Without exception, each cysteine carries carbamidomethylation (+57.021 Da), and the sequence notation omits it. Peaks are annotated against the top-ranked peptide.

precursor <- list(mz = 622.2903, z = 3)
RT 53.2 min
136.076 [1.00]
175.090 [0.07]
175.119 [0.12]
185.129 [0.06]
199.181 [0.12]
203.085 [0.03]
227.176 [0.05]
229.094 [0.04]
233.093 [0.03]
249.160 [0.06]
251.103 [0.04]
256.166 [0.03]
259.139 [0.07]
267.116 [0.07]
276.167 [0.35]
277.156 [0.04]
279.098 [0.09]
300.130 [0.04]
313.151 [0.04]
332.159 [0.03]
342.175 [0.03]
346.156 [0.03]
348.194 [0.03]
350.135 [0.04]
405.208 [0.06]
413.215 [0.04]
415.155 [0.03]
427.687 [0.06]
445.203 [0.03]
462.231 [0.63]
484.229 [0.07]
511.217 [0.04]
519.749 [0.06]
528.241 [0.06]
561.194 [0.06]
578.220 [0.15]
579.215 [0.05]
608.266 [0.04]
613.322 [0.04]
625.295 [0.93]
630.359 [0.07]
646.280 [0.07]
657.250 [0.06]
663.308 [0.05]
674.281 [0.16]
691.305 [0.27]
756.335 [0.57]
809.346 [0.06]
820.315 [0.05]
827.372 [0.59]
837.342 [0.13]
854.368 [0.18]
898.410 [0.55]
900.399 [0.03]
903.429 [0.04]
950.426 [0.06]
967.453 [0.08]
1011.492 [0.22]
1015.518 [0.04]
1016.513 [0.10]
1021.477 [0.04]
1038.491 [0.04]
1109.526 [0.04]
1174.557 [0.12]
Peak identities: immonium Y (136.08); y5 (625.30); y4 (462.23); y7 (827.37); y6 (756.34); y8 (898.41); y2 (276.17); b6 (691.31); y9 (1011.49); b7 (854.37); b6-17 (674.28); b5 (578.22); b7-17 (837.34); y10 (1174.56); y1 (175.12); b2 (279.10); b8 (967.45); int AM-28 (175.09); y2-17 (259.14); b8-17 (950.43); b5-17 (561.19); int LA (185.13); int IY-28 (249.16); y3 (405.21); b5 13C (579.22); a6 (663.31); int ANN (300.13); y5-17 (608.27); int NN (229.09); b9 (1038.49); int IY (277.16); a2 (251.10); b3 (350.14); int ANNI (413.22); y5^2+ (313.15); b10 (1109.53); int AM (203.09); int NNI (342.18); int YLA (348.19); y4-17 (445.20); int DANN (415.16); int LAA (256.17)
Best candidate: YDANNIYLAAMYGETR
Est. probability: 0.99
Modified residues: none
Chemical formula: C82H121N21O27S
Precursor error: +1.6 ppm
Explained intensity: 85%
Bonds covered: 13 of 15
Organism: Photorhabdus laumondii
Neutral mass: 1863.849 Da
Order taken from the database: Y1-D2

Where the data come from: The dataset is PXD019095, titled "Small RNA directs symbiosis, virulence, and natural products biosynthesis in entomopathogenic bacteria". The specimen is from Photorhabdus laumondii. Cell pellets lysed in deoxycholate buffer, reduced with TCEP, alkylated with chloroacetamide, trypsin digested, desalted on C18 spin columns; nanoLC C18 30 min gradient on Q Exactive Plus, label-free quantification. Digest: trypsin.